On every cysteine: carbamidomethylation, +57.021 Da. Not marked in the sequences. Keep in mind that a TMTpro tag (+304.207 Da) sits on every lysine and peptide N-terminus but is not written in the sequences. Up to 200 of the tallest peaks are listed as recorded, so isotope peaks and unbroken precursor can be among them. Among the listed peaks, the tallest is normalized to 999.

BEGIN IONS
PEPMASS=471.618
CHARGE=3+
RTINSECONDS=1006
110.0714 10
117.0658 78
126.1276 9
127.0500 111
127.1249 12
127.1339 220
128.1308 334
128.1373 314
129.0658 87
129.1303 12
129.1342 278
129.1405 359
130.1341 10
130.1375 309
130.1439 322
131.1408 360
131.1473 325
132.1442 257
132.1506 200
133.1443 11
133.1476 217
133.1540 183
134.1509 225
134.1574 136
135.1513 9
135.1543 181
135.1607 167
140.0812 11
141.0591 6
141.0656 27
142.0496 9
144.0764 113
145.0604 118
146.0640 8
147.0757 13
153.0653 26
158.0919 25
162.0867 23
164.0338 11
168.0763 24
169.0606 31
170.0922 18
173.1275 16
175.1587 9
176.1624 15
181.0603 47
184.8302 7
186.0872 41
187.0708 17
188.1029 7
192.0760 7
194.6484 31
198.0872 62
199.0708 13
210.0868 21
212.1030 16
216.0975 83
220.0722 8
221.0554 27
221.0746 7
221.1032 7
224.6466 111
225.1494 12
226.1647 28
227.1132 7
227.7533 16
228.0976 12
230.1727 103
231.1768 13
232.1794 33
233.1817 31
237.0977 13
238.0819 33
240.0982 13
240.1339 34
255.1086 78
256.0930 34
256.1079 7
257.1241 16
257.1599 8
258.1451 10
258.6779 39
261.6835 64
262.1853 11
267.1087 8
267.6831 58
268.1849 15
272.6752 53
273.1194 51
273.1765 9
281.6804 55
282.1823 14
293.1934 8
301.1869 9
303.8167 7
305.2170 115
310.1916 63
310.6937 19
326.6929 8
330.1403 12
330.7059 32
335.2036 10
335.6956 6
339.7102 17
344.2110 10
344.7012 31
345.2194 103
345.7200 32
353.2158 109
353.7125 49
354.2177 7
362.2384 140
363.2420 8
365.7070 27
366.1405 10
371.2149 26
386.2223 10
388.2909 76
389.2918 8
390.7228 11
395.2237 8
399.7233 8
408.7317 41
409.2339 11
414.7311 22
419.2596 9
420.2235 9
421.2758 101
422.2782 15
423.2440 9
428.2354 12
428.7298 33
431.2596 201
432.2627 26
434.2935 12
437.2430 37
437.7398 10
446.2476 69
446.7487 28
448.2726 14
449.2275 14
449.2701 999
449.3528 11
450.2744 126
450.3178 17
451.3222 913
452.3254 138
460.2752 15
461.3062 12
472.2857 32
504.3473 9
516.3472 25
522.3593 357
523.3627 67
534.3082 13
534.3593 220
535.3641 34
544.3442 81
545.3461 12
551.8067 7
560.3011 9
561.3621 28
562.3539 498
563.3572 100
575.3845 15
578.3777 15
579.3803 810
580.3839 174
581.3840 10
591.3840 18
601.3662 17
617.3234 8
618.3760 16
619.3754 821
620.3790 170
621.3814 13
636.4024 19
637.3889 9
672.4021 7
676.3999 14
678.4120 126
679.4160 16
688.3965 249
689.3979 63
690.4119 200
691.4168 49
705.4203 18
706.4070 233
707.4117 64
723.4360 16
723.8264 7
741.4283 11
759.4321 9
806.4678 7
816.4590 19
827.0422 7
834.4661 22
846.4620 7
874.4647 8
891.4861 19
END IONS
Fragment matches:
449.2701 → b2
451.3222 → y1
619.3754 → b4
579.3803 → y3
562.3539 → b3
131.1408 → reporter ion
129.1405 → reporter ion
522.3593 → y2
128.1308 → reporter ion
131.1473 → reporter ion
130.1439 → reporter ion
128.1373 → reporter ion
130.1375 → reporter ion
129.1342 → reporter ion
132.1442 → reporter ion
688.3965 → b5-18
706.4070 → b5
134.1509 → reporter ion
127.1339 → reporter ion
534.3593 → a3
133.1476 → reporter ion
431.2596 → b2-18
690.4119 → y4-17
132.1506 → reporter ion
133.1540 → reporter ion
135.1543 → reporter ion
580.3839 → y3 isotope
620.3790 → b4 isotope
135.1607 → reporter ion
362.2384 → b1
452.3254 → y1 isotope
134.1574 → reporter ion
450.2744 → b2 isotope
678.4120 → a5
145.0604 → int(GS)
305.2170 → intact tag
127.0500 → int(GS-18)
421.2758 → a2
563.3572 → b3 isotope
129.0658 → int(GA)
216.0975 → int(SQ)
544.3442 → b3-18
117.0658 → int(GS-28)
255.1086 → int(GSQ-18)
523.3627 → y2 isotope
261.6835 → y2^2+
707.4117 → b5 isotope
689.3979 → b5-18 isotope
198.0872 → int(SQ-18)
281.6804 → y3-17^2+
273.1194 → int(GSQ)
691.4168 → y4-17 isotope
186.0872 → int(QG)
240.1339 → int(SLG-18)
535.3641 → a3 isotope
226.1647 → y1^2+
432.2627 → b2-18 isotope
158.0919 → int(QG-28)
834.4661 → b6
891.4861 → b7
816.4590 → b6-18
591.3840 → a4
601.3662 → b4-18
257.1241 → int(QGA)
679.4160 → a5 isotope
422.2782 → a2 isotope
282.1823 → y3-17^2+ isotope
621.3814 → b4 2nd isotope
129.1303 → reporter ion
330.1403 → int(GSQG)
545.3461 → b3-18 isotope
434.2935 → y1-17
127.1249 → reporter ion
133.1443 → reporter ion
262.1853 → y2^2+ isotope
258.1451 → int(SLG)
130.1341 → reporter ion
581.3840 → y3 2nd isotope
135.1513 → reporter ion
126.1276 → reporter ion
504.3473 → y2-18
363.2420 → b1 isotope
146.0640 → int(GS) isotope
874.4647 → b7-17
188.1029 → int(SQ-28)
806.4678 → a6
Ranked matches:
1. GSLGSQGAK	0.99
Theoretical neutral mass: 1411.8280 Da
Explained intensity: 83%
Bonds covered: 8 of 8
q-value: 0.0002
Taxon: Homo sapiens
Stretches of unproven order: none

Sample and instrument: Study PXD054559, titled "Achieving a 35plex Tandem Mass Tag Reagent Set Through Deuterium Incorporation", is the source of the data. This sample is of Homo sapiens origin. Cleaved with trypsin. Fragmentation | HCD.